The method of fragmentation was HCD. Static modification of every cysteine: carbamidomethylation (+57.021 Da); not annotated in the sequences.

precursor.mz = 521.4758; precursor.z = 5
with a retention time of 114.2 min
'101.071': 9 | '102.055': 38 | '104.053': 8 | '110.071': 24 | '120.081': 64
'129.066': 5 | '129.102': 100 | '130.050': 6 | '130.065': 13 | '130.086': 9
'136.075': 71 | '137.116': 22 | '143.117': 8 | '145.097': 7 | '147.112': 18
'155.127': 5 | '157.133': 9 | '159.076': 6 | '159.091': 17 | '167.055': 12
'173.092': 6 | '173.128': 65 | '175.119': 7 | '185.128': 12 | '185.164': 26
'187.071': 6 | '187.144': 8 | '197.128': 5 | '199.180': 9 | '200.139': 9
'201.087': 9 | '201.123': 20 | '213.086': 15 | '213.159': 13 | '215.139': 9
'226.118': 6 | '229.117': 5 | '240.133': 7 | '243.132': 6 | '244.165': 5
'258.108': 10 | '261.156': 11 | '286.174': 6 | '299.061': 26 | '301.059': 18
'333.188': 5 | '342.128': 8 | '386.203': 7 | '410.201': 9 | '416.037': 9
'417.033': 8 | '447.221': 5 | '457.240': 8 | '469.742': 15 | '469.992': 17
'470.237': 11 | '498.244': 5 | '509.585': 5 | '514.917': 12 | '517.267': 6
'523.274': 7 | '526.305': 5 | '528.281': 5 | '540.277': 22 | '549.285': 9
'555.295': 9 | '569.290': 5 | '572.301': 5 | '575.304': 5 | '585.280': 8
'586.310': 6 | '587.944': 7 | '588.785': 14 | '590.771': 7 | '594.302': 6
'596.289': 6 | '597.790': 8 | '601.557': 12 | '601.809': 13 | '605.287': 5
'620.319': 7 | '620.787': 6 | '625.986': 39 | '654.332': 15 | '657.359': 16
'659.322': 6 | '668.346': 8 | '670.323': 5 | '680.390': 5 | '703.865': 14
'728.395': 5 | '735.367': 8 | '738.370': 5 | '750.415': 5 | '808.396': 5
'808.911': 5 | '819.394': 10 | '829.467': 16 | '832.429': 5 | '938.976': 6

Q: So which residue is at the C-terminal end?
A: Lysine, written K.

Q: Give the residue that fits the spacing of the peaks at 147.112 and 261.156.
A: The distance between the peaks is 114.044, which fits the residue mass of asparagine (N), 114.043.

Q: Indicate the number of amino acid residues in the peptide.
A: 24 amino acid residues.

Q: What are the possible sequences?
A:
1) SLAKADAAPDEKVLDSGFREIENK - 0.99

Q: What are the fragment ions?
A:
  147.112 y1
  261.156 y2
  540.277 y9 2+
  597.790 y10 2+
  654.332 y11 2+
  703.865 y12 2+
  832.429 y14 2+
  555.295 y14 3+
  625.986 y16 3+
  735.367 y20 3+
  201.123 b2
  586.310 b6
  657.359 b7
  728.395 b8
  129.102 y1-H2O
  130.086 y1-NH3
  386.203 y6-NH3 2+
  588.785 y10-H2O 2+
  569.290 b6-NH3
  173.128 a2
  244.165 a3
  240.133 internal AAP
  258.108 internal ADA
  342.128 internal PDE
  528.281 internal REIE
  102.055 immonium E
  120.081 immonium F

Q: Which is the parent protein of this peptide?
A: Polymeric immunoglobulin receptor (PIGR, P01833), residues 574 to 597.

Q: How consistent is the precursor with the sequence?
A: Since the calculated m/z is 521.4720, the error works out to +7.2 ppm.